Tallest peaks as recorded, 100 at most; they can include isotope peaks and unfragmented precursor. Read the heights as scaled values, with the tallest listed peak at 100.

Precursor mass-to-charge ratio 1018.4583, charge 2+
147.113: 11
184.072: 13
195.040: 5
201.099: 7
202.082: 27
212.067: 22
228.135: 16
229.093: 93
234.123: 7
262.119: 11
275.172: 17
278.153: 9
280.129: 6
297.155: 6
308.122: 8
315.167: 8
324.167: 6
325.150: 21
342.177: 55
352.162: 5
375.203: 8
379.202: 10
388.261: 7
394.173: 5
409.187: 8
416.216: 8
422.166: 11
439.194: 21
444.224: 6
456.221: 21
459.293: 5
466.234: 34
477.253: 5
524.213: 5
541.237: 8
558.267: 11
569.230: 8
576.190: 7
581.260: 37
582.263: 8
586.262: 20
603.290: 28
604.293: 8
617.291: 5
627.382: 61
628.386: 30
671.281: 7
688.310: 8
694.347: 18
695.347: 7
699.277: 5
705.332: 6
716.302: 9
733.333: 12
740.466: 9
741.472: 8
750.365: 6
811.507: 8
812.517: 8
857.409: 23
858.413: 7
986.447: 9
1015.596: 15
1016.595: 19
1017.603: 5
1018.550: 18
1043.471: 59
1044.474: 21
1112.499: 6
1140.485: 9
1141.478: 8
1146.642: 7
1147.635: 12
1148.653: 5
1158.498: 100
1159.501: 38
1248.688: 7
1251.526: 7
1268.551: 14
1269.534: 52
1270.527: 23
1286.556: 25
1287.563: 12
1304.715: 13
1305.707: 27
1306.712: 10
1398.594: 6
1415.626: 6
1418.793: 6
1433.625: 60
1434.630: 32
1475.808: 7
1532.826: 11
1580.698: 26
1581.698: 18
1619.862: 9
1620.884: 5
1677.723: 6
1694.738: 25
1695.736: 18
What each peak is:
147.113  y1
278.153  y2
379.202  y3
466.234  y4
581.260  y5
694.347  y6
857.409  y7
986.447  y8
1043.471  y9
1158.498  y10
1286.556  y11
1433.625  y12
1580.698  y13
1694.738  y14
229.093  b2
342.177  b3
456.221  b4
603.290  b5
1140.485  y10-H2O
1268.551  y11-H2O
1269.534  y11-NH3
1415.626  y12-H2O
1677.723  y14-NH3
212.067  b2-NH3
324.167  b3-H2O
325.150  b3-NH3
439.194  b4-NH3
586.262  b5-NH3
733.333  b6-NH3
201.099  a2
228.135  int NL
234.123  int NF-CO
262.119  int NF
375.203  int LNF
409.187  int NFF
582.263  y5 M+1
604.293  b5 M+1
695.347  y6 M+1
858.413  y7 M+1
1044.474  y9 M+1
1159.501  y10 M+1
1270.527  y11-NH3 M+1
1287.563  y11 M+1
1434.630  y12 M+1
1581.698  y13 M+1
1695.736  y14 M+1
Top candidate: NNLNFFQN[+0.9840]GEYIDSTMK (prob. 0.99)
Chemical formula: C89H130N22O31S; Calculated mass: 2034.8993 Da; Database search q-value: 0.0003; Observed mass: 2034.902 Da

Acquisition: The sample was prepared from Maribacter sp. MAR_2009_72. Sample details: strain: MAR_2009_72 (DSM 29384); material: cells; medium: HaHa_100V with 0.3 g/L casamino acids; treatment: galactose; dose: 2 g/L; time: harvest at OD600 0.25. Proteins were proteolysed with trypsin. Which instrument and fragmentation? Q Exactive HF and HCD.